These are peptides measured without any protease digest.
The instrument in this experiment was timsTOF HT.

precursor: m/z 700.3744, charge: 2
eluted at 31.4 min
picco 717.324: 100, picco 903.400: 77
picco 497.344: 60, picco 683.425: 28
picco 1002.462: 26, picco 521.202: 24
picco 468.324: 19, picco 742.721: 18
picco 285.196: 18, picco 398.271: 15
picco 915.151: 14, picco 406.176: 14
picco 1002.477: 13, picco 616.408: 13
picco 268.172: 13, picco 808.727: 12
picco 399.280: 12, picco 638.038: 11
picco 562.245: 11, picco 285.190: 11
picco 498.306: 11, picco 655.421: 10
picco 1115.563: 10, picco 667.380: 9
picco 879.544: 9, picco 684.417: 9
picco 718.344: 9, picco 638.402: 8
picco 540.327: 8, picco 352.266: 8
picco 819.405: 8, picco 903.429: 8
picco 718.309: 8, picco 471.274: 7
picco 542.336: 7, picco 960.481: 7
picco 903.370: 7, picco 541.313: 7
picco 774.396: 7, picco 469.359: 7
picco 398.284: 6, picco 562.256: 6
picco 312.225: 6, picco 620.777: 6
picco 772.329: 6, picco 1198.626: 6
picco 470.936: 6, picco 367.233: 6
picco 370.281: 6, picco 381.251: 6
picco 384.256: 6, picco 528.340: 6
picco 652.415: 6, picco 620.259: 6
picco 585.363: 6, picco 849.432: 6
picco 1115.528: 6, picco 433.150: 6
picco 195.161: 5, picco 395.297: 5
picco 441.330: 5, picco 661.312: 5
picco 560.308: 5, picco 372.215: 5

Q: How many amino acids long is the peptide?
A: The peptide has 12 residues.

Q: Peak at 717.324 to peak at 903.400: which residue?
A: Spacing 186.076 -> tryptophan (W), residue mass 186.079.

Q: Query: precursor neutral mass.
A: A neutral mass of 1398.734 Da follows from (m/z − 1.00728) × 2.

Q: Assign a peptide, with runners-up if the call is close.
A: GKVLVWPVDYSH
Posterior probability: 99%
Runners-up: n/a

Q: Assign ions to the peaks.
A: 406.176 (y3) | 521.202 (y4) | 620.259 (y5) | 717.324 (y6) | 903.400 (y7) | 1002.462 (y8) | 1115.563 (y9) | 285.190 (b3) | 398.271 (b4) | 497.344 (b5) | 683.425 (b6) | 879.544 (b8) | 381.251 (b4-17) | 370.281 (a4) | 498.306 (internal VLVW)